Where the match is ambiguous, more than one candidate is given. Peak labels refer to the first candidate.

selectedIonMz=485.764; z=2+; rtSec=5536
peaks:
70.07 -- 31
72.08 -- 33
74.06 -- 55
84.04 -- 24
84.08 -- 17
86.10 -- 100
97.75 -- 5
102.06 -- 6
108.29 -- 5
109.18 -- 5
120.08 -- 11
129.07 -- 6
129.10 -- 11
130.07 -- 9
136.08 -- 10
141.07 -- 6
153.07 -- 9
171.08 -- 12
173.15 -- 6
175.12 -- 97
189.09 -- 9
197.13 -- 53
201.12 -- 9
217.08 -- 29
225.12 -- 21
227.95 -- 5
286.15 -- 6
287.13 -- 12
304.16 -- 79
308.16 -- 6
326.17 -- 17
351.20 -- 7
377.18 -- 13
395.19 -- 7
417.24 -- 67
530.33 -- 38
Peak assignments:
175.12 y1 +R
304.16 y2 +E
417.24 y3 +I
530.33 y4 +L
225.12 b2 +(-17.03)-QL
326.17 b3 +T
286.15 y2-H2O
287.13 y2-NH3
308.16 b3-H2O
84.04 a1
197.13 a2
189.09 int. TD-CO
217.08 int. TD
74.06 imm(T)
86.10 imm(L/I)
102.06 imm(E)
Possible sequences:
1. (-17.03)-QLTDLIER (almost certain, 99%)
Modified residues: cyclisation to pyroglutamate on the N-terminus
Cleavages seen: 6 of 7
Protein match: FeS assembly protein SufD (sufD, A0A0B6AN83)
Position in protein: 425-432
Measured neutral mass: 969.513 Da

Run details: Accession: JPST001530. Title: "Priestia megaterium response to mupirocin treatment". The specimen is from Priestia megaterium NBRC 15308 = ATCC 14581. enzyme=trypsin. Tandem mass spectra were obtained on Q Exactive.